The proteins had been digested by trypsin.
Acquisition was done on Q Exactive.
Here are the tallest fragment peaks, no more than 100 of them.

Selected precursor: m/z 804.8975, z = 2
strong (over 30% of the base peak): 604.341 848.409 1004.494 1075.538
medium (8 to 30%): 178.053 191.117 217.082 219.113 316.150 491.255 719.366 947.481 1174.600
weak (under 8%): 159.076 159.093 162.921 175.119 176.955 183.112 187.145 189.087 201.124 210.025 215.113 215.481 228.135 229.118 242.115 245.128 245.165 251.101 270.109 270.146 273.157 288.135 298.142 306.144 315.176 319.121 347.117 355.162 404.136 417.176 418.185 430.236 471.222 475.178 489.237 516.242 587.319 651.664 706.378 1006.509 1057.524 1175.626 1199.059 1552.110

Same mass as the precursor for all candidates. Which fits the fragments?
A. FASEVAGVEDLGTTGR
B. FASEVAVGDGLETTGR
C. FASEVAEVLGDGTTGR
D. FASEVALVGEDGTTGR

It's A: FASEVAGVEDLGTTGR.

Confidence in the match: 99%
Interpreted peaks: int AS = 159.076, y1 = 175.119, int SE-CO = 189.087, a2 = 191.117, int EV-CO = 201.124, y2-NH3 = 215.113, int SE = 217.082, b2 = 219.113, int VAG = 228.135, int EV = 229.118, b3-H2O = 288.135, int SEV-H2O = 298.142, b3 = 306.144, y3-H2O = 315.176, int SEV = 316.150, b4-H2O = 417.176, y5 = 491.255, b5-H2O = 516.242, y6-NH3 = 587.319, y6 = 604.341, y7 = 719.366, y8 = 848.409, y9 = 947.481, y10 = 1004.494, y11-H2O = 1057.524, y11 = 1075.538, y12 = 1174.600